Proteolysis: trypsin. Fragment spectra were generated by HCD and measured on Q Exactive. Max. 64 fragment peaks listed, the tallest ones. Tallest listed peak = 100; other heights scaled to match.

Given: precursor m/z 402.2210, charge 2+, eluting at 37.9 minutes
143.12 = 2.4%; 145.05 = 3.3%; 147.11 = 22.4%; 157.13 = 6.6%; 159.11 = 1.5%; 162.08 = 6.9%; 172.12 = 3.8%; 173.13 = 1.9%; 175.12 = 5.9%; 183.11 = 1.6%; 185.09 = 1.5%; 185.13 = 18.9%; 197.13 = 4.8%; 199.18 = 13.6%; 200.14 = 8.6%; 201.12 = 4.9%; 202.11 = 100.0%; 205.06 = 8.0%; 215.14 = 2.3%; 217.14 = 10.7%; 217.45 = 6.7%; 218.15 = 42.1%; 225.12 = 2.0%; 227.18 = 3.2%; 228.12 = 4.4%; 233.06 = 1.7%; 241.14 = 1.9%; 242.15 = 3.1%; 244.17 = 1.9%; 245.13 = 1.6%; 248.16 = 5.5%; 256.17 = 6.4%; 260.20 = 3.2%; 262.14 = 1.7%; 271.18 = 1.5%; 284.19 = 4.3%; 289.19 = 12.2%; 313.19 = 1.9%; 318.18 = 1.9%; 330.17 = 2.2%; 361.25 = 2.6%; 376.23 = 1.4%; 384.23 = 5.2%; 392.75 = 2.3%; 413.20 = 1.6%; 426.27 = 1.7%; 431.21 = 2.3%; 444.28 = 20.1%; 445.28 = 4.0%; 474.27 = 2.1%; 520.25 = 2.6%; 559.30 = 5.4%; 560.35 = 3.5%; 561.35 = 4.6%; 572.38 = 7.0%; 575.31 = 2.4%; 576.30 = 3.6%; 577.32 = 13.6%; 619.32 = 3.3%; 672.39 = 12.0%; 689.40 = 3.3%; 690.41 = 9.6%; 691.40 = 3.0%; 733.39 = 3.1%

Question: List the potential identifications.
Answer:
1) MLDPSIK - 0.99

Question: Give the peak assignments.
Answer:
y1	147.11
y4	444.28
y6	672.39
a2	217.14
y5	559.30
y2	260.20
y4-H2O	426.27
b2	245.13